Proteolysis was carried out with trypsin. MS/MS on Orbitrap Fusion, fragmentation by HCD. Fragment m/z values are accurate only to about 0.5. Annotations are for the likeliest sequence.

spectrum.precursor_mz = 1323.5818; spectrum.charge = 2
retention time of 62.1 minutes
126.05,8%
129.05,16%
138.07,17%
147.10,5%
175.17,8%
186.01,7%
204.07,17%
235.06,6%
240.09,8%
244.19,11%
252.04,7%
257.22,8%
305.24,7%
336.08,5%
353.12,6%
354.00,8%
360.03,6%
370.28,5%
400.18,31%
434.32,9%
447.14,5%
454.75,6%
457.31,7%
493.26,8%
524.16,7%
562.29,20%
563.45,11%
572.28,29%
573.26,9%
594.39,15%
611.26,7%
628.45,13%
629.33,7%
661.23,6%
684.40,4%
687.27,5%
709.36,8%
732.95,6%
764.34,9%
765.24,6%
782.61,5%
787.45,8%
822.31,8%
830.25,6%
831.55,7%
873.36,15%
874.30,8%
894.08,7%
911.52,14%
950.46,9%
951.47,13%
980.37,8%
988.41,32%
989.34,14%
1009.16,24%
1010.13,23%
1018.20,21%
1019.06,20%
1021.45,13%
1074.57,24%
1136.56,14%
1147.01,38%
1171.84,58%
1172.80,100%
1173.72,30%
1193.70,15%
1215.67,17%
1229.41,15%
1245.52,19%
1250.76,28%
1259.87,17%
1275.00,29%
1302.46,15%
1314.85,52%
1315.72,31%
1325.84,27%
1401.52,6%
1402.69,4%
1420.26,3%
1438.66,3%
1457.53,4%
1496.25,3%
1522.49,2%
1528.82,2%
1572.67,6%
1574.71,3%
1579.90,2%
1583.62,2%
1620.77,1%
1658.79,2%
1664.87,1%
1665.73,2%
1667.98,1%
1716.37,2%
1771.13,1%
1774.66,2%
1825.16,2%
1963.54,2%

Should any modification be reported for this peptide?
No, nothing to report.

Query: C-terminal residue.
It is lysine (K).

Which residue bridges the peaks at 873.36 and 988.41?
The gap amounts to 115.05; the matching residue is aspartate (D) at residue mass 115.03.

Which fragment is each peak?
147.10 [y1 +K] | 305.24 [y3 +SA] | 434.32 [y4 +E] | 562.29 [y5 +K] | 764.34 [y7 +SD] | 911.52 [y8 +F] | 1074.57 [y9 +Y] | 1658.79 [y14] | 400.18 [b4] | 457.31 [b5 +G] | 572.28 [b6 +D] | 873.36 [b8 +WD] | 988.41 [b9 +D] | 1245.52 [b11 +QE] | 1457.53 [b13 +VL] | 1572.67 [b14 +D] | 1171.84 [b20^2] | 1250.76 [b22^2 +SA] | 129.05 [y1-H2O] | 1172.80 [y20-H2O^2] | 257.22 [a3] | 1314.85 [precursor-H2O^2] | 573.26 [b6+i] | 765.24 [y7+i] | 874.30 [b8+i] | 989.34 [b9+i]

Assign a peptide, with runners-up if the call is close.
GRADGDWDDQEVLDYFSDKESAK
ID confidence: secure, 98%

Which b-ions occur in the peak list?
b4, b5, b6, b8, b9, b11, b13, b14, b20 and b22.